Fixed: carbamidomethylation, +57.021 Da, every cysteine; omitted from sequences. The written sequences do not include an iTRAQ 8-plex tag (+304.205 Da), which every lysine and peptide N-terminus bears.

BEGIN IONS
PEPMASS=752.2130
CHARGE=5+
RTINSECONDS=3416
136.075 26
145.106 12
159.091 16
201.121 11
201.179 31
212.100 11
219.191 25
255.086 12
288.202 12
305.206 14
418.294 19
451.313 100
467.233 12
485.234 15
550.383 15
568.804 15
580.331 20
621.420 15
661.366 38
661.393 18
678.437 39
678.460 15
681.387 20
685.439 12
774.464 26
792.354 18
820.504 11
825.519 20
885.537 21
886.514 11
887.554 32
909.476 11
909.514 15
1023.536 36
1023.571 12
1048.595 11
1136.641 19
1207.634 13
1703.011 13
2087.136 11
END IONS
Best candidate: GFATIDNLALVNVEGTGMAGVPGTASAIFGAVK (confidence 0.90)
Mods: only the fixed ones
Chemical formula: C154[13C]14H274N42[15N]2O50S
Calculated monoisotopic mass: 3756.0382 Da
Precursor error: -2.5 ppm
Matched intensity: 41%
Backbone bonds with an ion: 11 of 32
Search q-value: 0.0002
Order not fixed by the main ion series: G1-A3, I5-D6, L10-I28
Fragment matches:
m/z 451.313: y1
m/z 678.437: y4
m/z 1023.536: b7
m/z 580.331: b3
m/z 681.387: b4
m/z 825.519: y5
m/z 1136.641: b8
m/z 909.514: b6
m/z 550.383: y2
m/z 485.234: internal PGTASA
m/z 621.420: y3
m/z 1207.634: b9

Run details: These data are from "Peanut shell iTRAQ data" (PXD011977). The material is from Arachis hypogaea. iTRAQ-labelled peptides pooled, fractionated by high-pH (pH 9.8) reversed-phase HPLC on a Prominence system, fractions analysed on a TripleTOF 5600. Sample conditions: run type: fraction series; material: shell; extract: high-pH reversed-phase peptide fraction; itraq channels: mixed treatment conditions. The digesting enzyme was trypsin. For these measurements the instrument was TripleTOF 5600.